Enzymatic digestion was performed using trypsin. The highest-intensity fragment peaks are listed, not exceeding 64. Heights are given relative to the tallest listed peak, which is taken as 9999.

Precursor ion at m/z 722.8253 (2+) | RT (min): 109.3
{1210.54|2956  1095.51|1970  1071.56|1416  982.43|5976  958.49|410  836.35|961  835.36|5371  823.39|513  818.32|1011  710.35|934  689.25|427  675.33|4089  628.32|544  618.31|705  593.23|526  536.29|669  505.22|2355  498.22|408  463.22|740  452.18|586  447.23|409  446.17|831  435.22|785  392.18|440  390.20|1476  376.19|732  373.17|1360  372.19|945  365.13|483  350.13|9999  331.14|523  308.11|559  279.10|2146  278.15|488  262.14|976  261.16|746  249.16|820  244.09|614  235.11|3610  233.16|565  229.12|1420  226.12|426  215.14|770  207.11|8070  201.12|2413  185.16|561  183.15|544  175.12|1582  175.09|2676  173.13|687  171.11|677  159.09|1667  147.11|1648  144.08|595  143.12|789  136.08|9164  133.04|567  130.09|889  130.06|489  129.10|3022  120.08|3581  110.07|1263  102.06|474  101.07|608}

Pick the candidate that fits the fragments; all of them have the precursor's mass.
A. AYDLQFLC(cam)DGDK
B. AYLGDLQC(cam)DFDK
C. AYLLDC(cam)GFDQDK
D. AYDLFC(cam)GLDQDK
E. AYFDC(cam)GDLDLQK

(D)

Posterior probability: 0.99
Fragment assignments:
ion	m/z
y(1)	147.11
y(2)	262.14
y(3)	390.20
y(4)	505.22
y(5)	618.31
y(6)	675.33
y(7)	835.36
y(8)	982.43
y(9)	1095.51
y(10)	1210.54
b(2)	235.11
b(3)	350.13
b(4)	463.22
y(1)-H2O	129.10
y(1)-NH3	130.09
y(3)-H2O	372.19
y(3)-NH3	373.17
a(2)	207.11
a(4)	435.22
int GL-CO	143.12
int GL	171.11
int DL-CO	201.12
int DL	229.12
int DQ	244.09
int YD	279.10
int FC(cam)	308.11
int FC(cam)G	365.13
int DLF	376.19
int YDL	392.18
int C(cam)GLD	446.17
immonium Q	101.07
immonium F	120.08
immonium C(cam)	133.04
immonium Y	136.08